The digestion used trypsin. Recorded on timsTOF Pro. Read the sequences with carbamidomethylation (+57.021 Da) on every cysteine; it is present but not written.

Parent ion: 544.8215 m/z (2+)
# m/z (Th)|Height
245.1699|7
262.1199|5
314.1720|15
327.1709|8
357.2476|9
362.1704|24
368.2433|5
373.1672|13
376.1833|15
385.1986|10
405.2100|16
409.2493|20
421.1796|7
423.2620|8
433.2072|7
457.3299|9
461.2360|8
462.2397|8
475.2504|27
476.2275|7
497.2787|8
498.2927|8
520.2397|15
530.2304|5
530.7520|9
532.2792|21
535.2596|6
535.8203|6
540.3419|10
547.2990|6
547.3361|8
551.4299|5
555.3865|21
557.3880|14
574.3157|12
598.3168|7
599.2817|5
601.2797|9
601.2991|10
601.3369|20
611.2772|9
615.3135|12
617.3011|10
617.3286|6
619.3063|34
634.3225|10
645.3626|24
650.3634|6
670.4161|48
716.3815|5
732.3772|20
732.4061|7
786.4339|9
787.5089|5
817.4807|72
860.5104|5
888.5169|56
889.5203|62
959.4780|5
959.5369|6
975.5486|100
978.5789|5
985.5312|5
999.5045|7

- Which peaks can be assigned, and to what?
  - y3 +LPK, 357.2476
- y5 +VV, 555.3865
- y6 +D, 670.4161
- y7 +F, 817.4807
- y7 2+, 409.2493
- y8 +A, 888.5169
- y9 +S, 975.5486
- b7, 732.4061
- b6-H2O, 615.3135
- parent-H2O 2+, 535.8203
- internal DVV, 314.1720
- internal FDV, 362.1704
- internal AFDV, 433.2072
- internal FDVV, 461.2360
- y8 M+1, 889.5203

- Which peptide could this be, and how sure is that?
  LSAFDVVLPK
Posterior probability: 0.99

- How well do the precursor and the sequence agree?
  Theory gives m/z 544.8211; the error is then +0.6 ppm.

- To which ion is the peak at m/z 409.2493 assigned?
  The identity of the m/z 409.2493 peak is y7 2+: the last 7 residues (FDVVLPK), charge 2+.

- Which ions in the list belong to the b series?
  b7.

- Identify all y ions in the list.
  y3, y5, y6, y7, y8 and y9.